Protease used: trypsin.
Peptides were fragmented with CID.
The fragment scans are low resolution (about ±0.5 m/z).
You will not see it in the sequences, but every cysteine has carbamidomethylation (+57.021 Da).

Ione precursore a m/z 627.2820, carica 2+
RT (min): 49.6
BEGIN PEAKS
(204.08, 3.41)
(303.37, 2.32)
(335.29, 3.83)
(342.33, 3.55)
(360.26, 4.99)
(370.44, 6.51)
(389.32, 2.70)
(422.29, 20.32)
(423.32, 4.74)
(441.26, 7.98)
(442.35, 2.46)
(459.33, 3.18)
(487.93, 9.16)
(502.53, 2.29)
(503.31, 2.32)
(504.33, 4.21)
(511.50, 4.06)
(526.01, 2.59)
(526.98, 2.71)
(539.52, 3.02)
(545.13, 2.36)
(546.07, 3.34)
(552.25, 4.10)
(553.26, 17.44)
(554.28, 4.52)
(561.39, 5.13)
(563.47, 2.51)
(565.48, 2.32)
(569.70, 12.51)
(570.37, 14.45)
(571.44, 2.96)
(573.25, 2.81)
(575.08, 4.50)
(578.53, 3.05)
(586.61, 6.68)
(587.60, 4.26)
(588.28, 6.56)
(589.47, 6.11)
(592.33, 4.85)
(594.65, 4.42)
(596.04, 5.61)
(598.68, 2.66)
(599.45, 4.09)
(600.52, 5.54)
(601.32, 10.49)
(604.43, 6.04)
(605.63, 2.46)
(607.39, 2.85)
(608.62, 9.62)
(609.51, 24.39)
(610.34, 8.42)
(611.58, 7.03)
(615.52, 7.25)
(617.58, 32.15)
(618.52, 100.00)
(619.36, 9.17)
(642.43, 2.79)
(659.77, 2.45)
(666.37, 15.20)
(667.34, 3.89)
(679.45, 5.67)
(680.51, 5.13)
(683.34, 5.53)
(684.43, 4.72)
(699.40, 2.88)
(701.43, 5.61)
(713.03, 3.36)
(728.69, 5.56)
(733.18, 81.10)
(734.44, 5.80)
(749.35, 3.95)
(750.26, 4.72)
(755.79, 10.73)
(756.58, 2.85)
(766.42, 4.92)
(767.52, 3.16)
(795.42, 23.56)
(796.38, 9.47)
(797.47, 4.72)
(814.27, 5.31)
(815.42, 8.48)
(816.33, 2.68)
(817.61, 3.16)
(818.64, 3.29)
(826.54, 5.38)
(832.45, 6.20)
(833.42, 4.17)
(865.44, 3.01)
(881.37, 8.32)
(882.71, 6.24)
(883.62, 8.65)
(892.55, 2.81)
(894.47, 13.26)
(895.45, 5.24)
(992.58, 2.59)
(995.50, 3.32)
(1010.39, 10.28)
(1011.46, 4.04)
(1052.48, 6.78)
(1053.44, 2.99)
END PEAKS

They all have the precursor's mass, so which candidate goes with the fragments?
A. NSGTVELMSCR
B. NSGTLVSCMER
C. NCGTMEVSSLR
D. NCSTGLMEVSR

A, sequence NSGTVELMSCR.

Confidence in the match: 0.99
Labelled peaks: 618.52 -> p-H2O^2, 795.42 -> y6, 422.29 -> y3, 553.26 -> y4, 666.37 -> y5, 570.37 -> y10^2 or b6-H2O, 894.47 -> y7, 796.38 -> y6 13C, 815.42 -> b8-NH3, 441.26 -> b5-H2O, 1052.48 -> y9, 588.28 -> b6, 832.45 -> b8, 701.43 -> b7, 683.34 -> b7-H2O, 895.45 -> y7 13C, 360.26 -> b4, 423.32 -> y3 13C, 554.28 -> y4 13C, 833.42 -> b8 13C, 667.34 -> y5 13C, 335.29 -> y2, 995.50 -> y8, 459.33 -> b5, 1053.44 -> y9 13C, 816.33 -> b8-NH3 13C, 442.35 -> b5-H2O 13C